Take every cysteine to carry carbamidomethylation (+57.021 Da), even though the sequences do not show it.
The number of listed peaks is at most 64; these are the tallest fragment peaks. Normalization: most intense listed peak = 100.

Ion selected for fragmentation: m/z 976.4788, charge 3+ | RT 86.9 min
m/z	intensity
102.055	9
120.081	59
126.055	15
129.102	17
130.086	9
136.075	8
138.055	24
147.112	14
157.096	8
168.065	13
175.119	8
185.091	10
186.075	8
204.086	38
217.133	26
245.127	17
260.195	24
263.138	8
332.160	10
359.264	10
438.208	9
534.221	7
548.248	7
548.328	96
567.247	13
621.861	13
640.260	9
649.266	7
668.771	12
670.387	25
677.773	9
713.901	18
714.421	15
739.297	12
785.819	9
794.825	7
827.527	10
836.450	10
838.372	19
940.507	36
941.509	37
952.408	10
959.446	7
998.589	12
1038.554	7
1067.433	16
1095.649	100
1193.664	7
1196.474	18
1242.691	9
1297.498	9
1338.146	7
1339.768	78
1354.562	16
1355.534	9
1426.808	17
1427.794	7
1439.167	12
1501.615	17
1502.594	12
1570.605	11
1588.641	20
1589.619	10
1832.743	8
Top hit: ATGHAEGDVNDETGFSPFPGNINQLVLK
Certainty: almost certain, 99%
Modifications: none
Chemical formula: C128H195N35O44
Precursor error: +1.7 ppm
Intensity explained: 69%
Bonds covered: 18 of 27
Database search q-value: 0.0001
Species: Marchantia polymorpha
Observed mass: 2926.415 Da
What each peak is: 147.112 (y1), 260.195 (y2), 359.264 (y3), 827.527 (y7), 998.589 (y9), 1095.649 (y10), 548.328 (y10++), 621.861 (y11++), 1339.768 (y12), 670.387 (y12++), 1426.808 (y13), 713.901 (y13++), 438.208 (b5), 567.247 (b6), 739.297 (b8), 838.372 (b9), 952.408 (b10), 1067.433 (b11), 534.221 (b11++), 1196.474 (b12), 649.266 (b13++), 677.773 (b14++), 1501.615 (b15), 1588.641 (b16), 794.825 (b16++), 129.102 (y1-H2O), 130.086 (y1-NH3), 640.260 (b13-H2O++), 668.771 (b14-H2O++), 785.819 (b16-H2O++), 157.096 (int(SP-CO)), 185.091 (int(SP)), 217.133 (int(PF-CO)), 245.127 (int(PF)), 332.160 (int(FSP)), 102.055 (imm(E)), 120.081 (imm(F))

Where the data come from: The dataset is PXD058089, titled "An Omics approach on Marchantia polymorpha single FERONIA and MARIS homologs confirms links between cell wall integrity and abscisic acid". In terms of species, the sample is from Marchantia polymorpha. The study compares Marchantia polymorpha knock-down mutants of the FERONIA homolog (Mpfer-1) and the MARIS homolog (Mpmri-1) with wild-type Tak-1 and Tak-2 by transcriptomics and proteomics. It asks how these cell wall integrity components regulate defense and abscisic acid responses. Conditions of this sample: run type: fraction series; material: thallus with rhizoids; pooled conditions: Tak-1, Tak-2, Mpfer-1, Mpmri-1; extract: strong cation exchange fractionation; fraction: SCX fraction 6. The proteins underwent trypsin digestion. Instrument used: Q Exactive Plus. Fragmentation used: HCD.